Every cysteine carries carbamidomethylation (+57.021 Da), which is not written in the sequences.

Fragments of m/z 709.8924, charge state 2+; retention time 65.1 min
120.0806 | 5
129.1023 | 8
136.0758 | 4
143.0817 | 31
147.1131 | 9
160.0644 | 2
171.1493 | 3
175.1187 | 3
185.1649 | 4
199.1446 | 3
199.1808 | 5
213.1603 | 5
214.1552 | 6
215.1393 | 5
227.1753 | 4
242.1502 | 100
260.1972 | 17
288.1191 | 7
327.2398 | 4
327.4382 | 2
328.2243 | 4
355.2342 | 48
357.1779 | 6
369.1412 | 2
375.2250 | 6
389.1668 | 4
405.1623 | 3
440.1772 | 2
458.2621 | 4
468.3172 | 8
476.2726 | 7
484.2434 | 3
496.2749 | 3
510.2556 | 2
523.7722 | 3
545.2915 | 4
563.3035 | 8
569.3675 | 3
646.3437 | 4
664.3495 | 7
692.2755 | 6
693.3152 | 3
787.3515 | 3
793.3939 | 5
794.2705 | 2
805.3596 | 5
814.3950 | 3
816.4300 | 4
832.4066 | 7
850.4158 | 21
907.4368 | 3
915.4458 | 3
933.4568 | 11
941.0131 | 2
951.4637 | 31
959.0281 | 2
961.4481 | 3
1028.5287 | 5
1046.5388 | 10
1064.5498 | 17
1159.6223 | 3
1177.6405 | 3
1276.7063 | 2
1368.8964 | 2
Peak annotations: 147.1131 y_1 +K | 260.1972 y_2 +L | 375.2250 y_3 +D | 476.2726 y_4 +T | 563.3035 y_5 +S | 664.3495 y_6 +T | 793.3939 y_7 +E | 850.4158 y_8 +G | 951.4637 y_9 +T | 1064.5498 y_10 +L | 1177.6405 y_11 +L | 1276.7063 y_12 +V | 143.0817 b_1 +[Carbamyl]-V | 242.1502 b_2 +V | 355.2342 b_3 +L | 468.3172 b_4 +L | 569.3675 b_5 +T | 129.1023 y_1-H2O | 458.2621 y_4-H2O | 545.2915 y_5-H2O | 646.3437 y_6-H2O | 832.4066 y_8-H2O | 933.4568 y_9-H2O | 1046.5388 y_10-H2O | 523.7722 y_10-H2O(2+) | 1159.6223 y_11-H2O | 214.1552 a_2 | 327.2398 a_3 | 185.1649 int. VL-CO | 199.1808 int. LL-CO | 213.1603 int. VL | 215.1393 int. LT | 227.1753 int. LL | 288.1191 int. TGE | 328.2243 int. LLT | 389.1668 int. TGET | 405.1623 int. TSTD
Possible sequences:
* [Carbamyl]-VVLLTGETSTDLK - very high
Protein match: U5 small nuclear ribonucleoprotein 200 kDa helicase (SNRNP200, O75643); Location: 1405-1417; Species: Homo sapiens; Measured neutral mass: 1417.770 Da

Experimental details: The biological source of the sample is Homo sapiens. Sample details: clinical group: histologically normal; time: adult; material: CD4+ T cells; extract: basic reversed-phase peptide fractionation; method: basic reversed-phase fractionation, LTQ Orbitrap Elite; fraction: 12. The proteins underwent trypsin digestion. Fragmentation technique: HCD.